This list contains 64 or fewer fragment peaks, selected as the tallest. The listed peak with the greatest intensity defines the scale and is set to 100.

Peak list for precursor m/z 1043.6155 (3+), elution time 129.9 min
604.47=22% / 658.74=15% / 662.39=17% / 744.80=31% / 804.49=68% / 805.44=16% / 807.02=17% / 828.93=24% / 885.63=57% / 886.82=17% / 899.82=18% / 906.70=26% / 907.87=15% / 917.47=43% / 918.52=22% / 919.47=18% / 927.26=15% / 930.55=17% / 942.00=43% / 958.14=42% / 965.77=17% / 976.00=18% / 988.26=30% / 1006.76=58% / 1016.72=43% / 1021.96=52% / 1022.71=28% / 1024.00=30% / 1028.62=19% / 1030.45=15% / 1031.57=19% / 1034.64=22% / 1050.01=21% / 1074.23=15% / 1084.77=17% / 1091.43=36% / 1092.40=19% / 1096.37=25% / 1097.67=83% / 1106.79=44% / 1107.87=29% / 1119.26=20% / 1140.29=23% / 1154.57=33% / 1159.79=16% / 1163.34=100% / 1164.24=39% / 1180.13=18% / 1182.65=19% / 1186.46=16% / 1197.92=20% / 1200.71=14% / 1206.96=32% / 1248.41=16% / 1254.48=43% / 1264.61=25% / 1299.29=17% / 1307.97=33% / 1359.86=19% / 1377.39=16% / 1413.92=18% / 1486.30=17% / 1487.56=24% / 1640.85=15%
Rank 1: [+229.1629]-ELEFQK[+229.1629]GPTPAILESLISINNK[+229.1629]
Estimated confidence: 0.99
Modifications: a TMT 6/10/11-plex tag on the N-terminus, a TMT 6/10/11-plex tag on K6 and a TMT 6/10/11-plex tag on K22; Precursor error: +4.6 ppm; Share of listed intensity explained: 43%; Protein: Serine/threonine-protein kinase mTOR (Mtor, Q9JLN9); Species: Mus musculus; Residues whose order the peaks leave open: E1-E3, F4-T9, P10-A11, N20-K22
Peak assignments: 604.47: y3 | 804.49: y5 | 917.47: y6 | 1030.45: y7 | 1359.86: y10 | 1640.85: y13 | 1264.61: y19²⁺ | 744.80: b9²⁺ | 828.93: b11²⁺ | 885.63: b12²⁺ | 942.00: b13²⁺ | 1006.76: b14²⁺ | 1050.01: b15²⁺ | 1106.79: b16²⁺ | 1163.34: b17²⁺ | 1206.96: b18²⁺ | 1097.67: b16-H2O²⁺ | 1197.92: b18-H2O²⁺ | 805.44: y5 M+1 | 918.52: y6 M+1

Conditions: The sample originates from Mus musculus. Digestion: trypsin. Fragmentation by CID; spectra measured on LTQ Orbitrap Velos. MS2 resolution: low (0.5 m/z tolerance).